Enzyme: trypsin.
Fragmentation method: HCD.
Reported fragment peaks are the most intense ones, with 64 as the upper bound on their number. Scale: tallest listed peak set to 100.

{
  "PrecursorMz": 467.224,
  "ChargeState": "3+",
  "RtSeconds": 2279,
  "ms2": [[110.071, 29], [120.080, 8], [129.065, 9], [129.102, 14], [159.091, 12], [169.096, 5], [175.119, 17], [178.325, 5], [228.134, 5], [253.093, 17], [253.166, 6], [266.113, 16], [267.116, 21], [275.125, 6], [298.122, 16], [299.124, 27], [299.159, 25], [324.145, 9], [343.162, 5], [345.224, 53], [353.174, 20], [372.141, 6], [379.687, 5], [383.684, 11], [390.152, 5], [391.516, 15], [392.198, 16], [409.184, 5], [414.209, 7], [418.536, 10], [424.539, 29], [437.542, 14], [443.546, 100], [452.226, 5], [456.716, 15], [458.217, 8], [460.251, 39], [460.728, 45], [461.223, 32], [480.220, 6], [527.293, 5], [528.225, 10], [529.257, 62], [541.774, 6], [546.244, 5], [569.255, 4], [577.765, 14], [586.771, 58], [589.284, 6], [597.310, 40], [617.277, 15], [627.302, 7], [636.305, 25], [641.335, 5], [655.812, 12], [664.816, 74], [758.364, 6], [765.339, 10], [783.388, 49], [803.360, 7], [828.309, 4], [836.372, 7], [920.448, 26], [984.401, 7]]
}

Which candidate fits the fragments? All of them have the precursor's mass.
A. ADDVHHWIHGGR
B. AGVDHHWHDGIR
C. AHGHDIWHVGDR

Candidate B, AGVDHHWHDGIR.

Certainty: 99%
Ion assignments: H immonium at 110.071, b2 at 129.065, W immonium at 159.091, y1 at 175.119, b3 at 228.134, int. DH at 253.093, int. HH at 275.125, y5++ at 299.159, int. HW at 324.145, b4 at 343.162, y3 at 345.224, y6-NH3++ at 383.684, int. DHH at 390.152, y9+++ at 391.516, y6++ at 392.198, int. GVDH at 409.184, y10+++ at 424.539, y11+++ at 443.546, a5 at 452.226, y4 at 460.251, y7++ at 460.728, precursor-H2O+++ at 461.223, b5 at 480.220, b9++ at 528.225, y8++ at 529.257, y9-H2O++ at 577.765, y9++ at 586.771, a6 at 589.284, y5 at 597.310, b6 at 617.277, y10-H2O++ at 627.302, y10++ at 636.305, y11-H2O++ at 655.812, y11++ at 664.816, y6 at 783.388, b7 at 803.360, y7 at 920.448